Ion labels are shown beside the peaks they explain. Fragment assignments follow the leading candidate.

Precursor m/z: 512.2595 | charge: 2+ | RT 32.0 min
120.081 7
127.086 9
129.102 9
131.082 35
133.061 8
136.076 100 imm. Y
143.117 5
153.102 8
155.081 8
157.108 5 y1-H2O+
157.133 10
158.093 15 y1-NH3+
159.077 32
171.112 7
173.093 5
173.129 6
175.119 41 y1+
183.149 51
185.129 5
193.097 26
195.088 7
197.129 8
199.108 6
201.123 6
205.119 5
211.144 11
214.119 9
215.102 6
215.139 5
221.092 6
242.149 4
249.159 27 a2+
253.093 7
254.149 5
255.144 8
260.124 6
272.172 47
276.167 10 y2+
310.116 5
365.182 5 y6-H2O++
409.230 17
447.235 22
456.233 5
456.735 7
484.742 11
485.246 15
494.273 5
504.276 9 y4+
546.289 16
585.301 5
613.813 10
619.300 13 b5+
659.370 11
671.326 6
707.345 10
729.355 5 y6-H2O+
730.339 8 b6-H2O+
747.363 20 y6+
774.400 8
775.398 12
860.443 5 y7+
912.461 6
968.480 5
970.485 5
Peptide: YLQDVETR
Probability correct: 99%
Chemical formula: C44H70N12O16; Calculated monoisotopic mass: 1022.5033 Da; Error: +1.1 ppm; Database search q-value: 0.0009; Protein: tRNA 2-thiocytidine biosynthesis protein ttcA (PTSG_12069, F2U6G2); Position in protein: 339-346; Neutral mass: 1022.504 Da; Residues the ladder does not order: Q3-D4

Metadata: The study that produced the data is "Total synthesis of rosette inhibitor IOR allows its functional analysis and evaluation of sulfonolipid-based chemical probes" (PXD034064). Proteins were proteolysed with trypsin.